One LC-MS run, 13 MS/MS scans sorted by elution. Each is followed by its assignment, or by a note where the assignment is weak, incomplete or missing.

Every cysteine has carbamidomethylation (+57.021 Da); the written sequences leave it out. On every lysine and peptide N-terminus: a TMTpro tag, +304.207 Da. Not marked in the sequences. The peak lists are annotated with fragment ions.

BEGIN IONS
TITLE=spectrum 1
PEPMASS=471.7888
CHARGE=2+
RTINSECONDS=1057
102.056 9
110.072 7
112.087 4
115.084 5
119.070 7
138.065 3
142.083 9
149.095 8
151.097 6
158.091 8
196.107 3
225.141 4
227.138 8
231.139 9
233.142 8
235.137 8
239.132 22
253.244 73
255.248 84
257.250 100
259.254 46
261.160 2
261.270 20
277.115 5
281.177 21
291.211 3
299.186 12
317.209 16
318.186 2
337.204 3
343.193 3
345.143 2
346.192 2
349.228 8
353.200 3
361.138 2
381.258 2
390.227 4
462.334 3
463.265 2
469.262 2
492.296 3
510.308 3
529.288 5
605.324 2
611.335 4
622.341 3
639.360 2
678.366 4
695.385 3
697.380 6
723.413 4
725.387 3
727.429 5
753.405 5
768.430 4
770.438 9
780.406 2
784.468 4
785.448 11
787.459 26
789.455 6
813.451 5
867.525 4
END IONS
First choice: unassigned

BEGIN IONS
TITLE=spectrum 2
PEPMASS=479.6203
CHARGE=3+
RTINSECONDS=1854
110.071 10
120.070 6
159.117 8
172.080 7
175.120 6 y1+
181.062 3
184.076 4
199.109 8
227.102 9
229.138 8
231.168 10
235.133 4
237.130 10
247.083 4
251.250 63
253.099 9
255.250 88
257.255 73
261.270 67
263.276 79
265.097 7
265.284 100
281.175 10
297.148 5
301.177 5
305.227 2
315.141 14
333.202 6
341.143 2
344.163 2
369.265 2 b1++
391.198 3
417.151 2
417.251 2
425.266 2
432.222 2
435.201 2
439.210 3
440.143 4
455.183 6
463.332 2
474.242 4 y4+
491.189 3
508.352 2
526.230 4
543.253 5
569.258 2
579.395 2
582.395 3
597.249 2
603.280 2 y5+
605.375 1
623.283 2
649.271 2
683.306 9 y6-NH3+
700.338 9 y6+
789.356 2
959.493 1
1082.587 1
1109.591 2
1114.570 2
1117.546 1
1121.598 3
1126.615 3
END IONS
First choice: KPENNAR (0.60)

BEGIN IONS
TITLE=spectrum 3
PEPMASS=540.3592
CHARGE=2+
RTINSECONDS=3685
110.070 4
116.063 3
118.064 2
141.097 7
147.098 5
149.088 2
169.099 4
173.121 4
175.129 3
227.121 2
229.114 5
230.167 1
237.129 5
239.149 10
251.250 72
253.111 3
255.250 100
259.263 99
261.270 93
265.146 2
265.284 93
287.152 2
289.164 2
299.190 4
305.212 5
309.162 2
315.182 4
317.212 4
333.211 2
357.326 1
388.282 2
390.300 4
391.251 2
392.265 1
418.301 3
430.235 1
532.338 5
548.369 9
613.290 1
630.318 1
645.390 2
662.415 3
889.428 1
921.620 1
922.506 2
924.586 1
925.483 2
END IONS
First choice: none found

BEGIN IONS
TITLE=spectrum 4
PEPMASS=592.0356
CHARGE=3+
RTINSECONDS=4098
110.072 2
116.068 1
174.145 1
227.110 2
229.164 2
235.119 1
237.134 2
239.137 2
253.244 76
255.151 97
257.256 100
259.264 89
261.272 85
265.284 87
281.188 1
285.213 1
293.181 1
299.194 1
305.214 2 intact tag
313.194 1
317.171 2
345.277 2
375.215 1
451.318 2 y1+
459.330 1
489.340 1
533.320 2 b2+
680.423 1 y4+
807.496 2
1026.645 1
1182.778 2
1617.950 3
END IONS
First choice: LDKEGATK (0.55)

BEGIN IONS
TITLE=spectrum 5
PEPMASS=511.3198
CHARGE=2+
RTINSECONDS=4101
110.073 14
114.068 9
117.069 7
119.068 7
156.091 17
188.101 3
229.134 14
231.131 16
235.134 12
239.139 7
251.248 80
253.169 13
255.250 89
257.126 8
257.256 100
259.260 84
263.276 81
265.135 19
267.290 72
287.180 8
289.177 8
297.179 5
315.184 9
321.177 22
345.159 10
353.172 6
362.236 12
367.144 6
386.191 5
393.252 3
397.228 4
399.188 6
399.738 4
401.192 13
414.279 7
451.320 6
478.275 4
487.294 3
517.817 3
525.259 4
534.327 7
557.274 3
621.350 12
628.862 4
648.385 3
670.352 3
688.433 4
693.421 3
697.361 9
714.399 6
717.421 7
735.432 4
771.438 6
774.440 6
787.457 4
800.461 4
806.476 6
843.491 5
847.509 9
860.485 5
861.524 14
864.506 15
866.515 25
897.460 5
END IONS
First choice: unidentified

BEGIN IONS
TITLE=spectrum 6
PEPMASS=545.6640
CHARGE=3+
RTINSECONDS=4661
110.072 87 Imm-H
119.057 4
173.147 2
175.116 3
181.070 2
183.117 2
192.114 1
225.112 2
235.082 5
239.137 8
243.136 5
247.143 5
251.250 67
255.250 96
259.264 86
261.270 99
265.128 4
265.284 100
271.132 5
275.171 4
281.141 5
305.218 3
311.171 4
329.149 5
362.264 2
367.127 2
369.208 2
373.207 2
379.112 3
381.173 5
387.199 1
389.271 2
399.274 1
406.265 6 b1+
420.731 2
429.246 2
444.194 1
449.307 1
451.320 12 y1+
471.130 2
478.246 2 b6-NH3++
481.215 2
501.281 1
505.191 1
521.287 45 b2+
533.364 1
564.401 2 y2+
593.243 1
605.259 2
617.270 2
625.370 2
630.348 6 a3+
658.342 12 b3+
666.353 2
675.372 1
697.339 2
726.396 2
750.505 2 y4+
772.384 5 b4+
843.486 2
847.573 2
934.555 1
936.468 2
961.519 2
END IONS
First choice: TDHNLSVLK (0.80)

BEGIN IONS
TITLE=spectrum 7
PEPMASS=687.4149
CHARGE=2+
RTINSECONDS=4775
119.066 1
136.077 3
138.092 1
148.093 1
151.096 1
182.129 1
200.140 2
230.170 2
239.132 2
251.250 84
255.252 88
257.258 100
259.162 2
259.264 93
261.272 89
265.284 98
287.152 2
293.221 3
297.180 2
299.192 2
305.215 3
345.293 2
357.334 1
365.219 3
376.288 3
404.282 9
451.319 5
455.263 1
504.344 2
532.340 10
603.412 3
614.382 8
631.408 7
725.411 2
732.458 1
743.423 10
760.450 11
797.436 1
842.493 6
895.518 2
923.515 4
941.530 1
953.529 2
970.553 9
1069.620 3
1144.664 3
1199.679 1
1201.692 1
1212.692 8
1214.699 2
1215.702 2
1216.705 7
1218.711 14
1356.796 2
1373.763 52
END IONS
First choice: no reliable match

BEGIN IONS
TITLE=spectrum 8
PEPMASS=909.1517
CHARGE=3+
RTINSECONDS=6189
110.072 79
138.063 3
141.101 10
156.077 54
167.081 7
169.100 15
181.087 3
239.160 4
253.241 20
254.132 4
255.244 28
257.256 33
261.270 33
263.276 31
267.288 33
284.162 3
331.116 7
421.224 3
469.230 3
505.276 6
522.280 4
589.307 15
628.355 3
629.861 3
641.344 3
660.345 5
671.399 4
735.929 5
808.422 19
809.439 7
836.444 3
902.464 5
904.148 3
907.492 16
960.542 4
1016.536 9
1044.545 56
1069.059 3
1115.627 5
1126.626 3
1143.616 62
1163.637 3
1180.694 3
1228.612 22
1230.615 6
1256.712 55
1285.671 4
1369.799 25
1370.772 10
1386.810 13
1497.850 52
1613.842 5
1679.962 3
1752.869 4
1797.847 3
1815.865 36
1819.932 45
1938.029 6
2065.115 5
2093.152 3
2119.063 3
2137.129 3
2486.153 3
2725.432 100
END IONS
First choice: unidentified

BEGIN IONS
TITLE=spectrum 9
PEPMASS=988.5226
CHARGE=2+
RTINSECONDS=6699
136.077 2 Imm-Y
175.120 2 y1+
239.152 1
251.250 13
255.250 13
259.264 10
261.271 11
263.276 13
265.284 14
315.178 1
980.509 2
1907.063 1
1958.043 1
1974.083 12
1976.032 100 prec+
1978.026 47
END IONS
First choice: YSQTGNYELAVALSR (0.60)

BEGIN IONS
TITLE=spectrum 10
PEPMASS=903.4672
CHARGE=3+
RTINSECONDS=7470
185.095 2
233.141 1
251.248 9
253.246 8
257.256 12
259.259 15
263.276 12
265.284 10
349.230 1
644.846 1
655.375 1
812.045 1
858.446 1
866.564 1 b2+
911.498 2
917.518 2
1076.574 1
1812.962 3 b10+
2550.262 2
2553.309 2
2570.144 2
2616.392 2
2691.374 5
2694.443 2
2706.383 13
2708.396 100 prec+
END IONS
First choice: EKNEQAFEEVFQNANFR (0.60)

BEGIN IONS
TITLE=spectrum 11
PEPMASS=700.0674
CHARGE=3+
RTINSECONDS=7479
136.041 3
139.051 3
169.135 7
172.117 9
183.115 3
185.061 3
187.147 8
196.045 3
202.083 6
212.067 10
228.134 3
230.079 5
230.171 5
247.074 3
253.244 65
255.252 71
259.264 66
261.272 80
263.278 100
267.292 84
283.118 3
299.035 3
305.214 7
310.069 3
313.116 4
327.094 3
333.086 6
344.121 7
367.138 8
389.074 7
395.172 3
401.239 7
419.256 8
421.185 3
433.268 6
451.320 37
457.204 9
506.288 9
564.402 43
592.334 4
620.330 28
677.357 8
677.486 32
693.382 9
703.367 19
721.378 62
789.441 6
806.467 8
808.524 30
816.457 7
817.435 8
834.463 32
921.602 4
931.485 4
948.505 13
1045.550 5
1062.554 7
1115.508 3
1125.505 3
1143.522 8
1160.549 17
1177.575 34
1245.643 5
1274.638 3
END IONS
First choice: unknown

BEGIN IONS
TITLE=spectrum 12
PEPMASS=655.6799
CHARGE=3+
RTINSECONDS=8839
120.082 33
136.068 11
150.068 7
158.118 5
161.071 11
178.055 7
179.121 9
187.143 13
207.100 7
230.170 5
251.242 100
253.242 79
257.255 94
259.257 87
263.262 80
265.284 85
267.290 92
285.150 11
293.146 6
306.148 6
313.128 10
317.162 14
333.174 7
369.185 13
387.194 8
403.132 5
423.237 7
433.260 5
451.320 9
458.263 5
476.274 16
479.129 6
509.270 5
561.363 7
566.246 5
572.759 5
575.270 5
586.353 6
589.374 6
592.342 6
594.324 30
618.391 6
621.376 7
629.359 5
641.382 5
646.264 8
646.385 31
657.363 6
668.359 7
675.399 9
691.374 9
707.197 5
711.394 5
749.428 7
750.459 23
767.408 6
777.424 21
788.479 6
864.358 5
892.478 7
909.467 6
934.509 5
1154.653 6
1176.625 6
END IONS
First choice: no confident match

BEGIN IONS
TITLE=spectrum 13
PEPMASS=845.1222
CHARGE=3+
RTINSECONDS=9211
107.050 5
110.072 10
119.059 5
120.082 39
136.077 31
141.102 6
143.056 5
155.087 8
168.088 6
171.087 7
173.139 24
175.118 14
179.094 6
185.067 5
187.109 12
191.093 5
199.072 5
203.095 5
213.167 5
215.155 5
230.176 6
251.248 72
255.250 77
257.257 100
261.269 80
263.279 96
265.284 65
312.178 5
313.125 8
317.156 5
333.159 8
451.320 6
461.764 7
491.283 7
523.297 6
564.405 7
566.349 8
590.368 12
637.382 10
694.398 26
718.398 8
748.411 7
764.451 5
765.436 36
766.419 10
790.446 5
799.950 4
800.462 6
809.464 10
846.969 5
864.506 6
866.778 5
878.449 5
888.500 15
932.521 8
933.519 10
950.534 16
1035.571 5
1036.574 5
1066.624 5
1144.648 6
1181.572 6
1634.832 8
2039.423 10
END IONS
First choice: unknown

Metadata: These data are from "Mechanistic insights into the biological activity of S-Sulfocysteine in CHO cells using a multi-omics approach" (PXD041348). The biological material was derived from Cricetulus griseus. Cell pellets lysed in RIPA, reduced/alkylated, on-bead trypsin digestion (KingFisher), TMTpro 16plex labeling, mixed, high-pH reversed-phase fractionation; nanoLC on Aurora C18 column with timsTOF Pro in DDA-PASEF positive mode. Recorded for this sample: run type: fraction series; strain: CHO-K1 GS; material: cells; extract: tryptic peptides, high pH reversed-phase fraction; fraction: fraction 3. Peptides were generated by digestion with trypsin. MS used: timsTOF Pro.